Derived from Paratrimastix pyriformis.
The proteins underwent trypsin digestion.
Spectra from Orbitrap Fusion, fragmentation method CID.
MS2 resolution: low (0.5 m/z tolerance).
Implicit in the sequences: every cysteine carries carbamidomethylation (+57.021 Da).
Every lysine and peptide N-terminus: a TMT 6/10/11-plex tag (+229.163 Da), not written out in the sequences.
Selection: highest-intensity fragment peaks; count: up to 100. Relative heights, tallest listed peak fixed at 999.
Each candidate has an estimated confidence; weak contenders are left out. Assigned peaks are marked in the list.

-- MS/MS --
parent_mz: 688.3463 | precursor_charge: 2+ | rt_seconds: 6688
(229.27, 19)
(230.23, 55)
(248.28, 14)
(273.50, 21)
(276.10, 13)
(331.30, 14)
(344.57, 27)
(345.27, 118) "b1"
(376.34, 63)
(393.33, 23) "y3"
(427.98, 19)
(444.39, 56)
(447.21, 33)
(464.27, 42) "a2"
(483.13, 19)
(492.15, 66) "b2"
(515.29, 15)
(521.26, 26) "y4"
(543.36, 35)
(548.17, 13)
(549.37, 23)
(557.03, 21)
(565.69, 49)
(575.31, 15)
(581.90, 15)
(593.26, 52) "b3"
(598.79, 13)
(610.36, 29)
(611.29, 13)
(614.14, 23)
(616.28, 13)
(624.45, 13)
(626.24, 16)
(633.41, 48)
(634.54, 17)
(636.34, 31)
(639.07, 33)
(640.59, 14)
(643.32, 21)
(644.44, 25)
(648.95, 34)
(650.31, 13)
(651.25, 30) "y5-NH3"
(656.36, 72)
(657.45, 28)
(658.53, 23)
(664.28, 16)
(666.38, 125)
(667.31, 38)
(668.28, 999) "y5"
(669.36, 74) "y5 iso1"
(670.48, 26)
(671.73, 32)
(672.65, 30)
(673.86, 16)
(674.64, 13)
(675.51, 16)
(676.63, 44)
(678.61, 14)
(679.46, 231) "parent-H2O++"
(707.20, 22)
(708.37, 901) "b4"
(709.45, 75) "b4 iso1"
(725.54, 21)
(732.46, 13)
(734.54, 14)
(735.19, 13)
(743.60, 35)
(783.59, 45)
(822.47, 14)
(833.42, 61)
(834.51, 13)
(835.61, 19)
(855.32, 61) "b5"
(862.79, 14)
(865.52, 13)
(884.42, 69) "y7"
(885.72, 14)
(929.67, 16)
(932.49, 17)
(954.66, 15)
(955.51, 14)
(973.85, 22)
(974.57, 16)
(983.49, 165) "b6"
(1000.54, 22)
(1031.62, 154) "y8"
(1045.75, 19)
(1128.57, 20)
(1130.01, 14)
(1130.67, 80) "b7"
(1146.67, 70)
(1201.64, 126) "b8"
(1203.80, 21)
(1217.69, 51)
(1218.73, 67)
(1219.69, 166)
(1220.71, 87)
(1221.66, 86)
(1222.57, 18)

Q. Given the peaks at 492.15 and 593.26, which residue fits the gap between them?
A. Between the peaks lies a gap of 101.11, matching threonine (T), for which the residue mass is 101.05.

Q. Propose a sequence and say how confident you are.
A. DFTDFQFAR - confident

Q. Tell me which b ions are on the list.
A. b1, b2, b3, b4, b5, b6, b7 and b8.

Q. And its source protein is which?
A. StAR-related lipid transfer protein (PAPYR_10141, A0ABQ8UAG4), residues 95 to 103.

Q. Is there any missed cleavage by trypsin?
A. Missed sites: 0.

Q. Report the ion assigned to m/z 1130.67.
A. The signal at m/z 1130.67 is annotated b7: the first 7 residues (DFTDFQF), charge 1+.